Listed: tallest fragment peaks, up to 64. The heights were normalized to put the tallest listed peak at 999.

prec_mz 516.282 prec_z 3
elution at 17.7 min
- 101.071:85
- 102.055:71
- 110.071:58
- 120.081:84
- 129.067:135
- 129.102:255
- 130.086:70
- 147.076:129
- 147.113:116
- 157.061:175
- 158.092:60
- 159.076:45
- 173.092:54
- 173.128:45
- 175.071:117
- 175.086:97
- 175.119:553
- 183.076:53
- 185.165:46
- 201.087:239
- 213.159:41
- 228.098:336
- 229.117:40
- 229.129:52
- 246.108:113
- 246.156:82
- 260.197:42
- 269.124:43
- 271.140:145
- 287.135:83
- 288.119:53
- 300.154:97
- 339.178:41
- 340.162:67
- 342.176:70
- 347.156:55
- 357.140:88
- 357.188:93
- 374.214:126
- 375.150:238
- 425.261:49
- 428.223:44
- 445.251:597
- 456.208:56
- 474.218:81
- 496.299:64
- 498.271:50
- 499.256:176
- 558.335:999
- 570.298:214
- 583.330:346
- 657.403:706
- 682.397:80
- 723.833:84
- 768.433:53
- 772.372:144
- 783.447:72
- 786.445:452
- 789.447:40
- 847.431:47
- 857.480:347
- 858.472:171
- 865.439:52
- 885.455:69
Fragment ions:
y1 +R: 175.119
y3 +LH: 425.261
y4 +A: 496.299
y5 +S: 583.330
y6 +V: 682.397
y7 +T: 783.447
b2++ +KK: 129.102
b8: 865.439
y1-NH3: 158.092
b8-H2O: 847.431
immonium H: 110.071
immonium F: 120.081
Ranked matches: {"KKGSSFQ(deam)TVSALHR": "90%"}
Chemical formula: C67H111N21O21
Calculated monoisotopic mass: 1545.8263 Da
Matched intensity: 18%
Backbone bonds with an ion: 7 of 13
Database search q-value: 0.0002
Observed mass: 1545.824 Da
Order not shown by the fragments: G3-Q7, L12-H13

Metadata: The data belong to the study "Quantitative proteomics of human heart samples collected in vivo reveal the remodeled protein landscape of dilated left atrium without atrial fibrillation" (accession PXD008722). The specimen is from Homo sapiens. The sample: material: right atrium biopsy; clinical group: mitral valve regurgitation; fraction: 4. Protease for the digest: trypsin. MS2 spectra: HCD, acquired on Q Exactive.